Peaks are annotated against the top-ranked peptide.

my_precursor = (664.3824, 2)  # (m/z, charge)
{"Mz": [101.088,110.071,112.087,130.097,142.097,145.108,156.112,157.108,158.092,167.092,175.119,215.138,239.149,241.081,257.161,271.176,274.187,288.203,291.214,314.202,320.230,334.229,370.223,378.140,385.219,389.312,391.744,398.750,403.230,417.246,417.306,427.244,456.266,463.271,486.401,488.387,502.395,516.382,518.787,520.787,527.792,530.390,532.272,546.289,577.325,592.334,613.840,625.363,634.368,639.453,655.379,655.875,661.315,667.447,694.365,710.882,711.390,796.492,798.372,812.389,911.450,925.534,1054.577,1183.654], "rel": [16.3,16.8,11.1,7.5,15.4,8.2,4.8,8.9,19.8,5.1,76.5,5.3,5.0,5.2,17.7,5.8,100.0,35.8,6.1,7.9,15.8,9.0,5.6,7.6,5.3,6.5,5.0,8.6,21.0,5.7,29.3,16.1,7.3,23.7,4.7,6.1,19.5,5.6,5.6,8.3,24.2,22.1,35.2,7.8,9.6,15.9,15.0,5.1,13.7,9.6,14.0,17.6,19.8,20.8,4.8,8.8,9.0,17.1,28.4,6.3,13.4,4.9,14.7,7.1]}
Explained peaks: 175.119 -> y(1) +R, 274.187 -> y(2) +V, 403.230 -> y(3) +E, 532.272 -> y(4) +E, 661.315 -> y(5) +E, 798.372 -> y(6) +H, 911.450 -> y(7) +I, 417.306 -> b(1) +(itraq4)-K(itraq4), 530.390 -> b(2) +I, 667.447 -> b(3) +H, 796.492 -> b(4) +E, 398.750 -> b(4)^2, 925.534 -> b(5) +E, 463.271 -> b(5)^2, 1054.577 -> b(6) +E, 527.792 -> b(6)^2, 577.325 -> b(7)^2 +V, 157.108 -> y(1)-H2O, 158.092 -> y(1)-NH3, 257.161 -> y(2)-NH3, 385.219 -> y(3)-H2O, 518.787 -> b(6)-H2O^2, 389.312 -> a(1), 502.395 -> a(2), 639.453 -> a(3), 655.379 -> p-H2O^2, 655.875 -> p-NH3^2, 110.071 -> immonium H, 112.087 -> immonium R-NH3, 145.108 -> cleaved tag
Peptide candidates:
  (itraq4)-K(itraq4)IHEEEVR [99%]
PTMs: an iTRAQ 4-plex tag on the N-terminus and an iTRAQ 4-plex tag on K1
Calculated monoisotopic mass: 1326.7499 Da
Error: +0.2 ppm
Share of listed intensity explained: 67%
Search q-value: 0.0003
Protein: Glial fibrillary acidic protein (GFAP, P14136)
Observed mass: 1326.750 Da
Residues the ladder does not order: none

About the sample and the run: The sample is from Homo sapiens. Peptides were produced with trypsin as the protease. MS instrument: LTQ Orbitrap | fragmentation: HCD.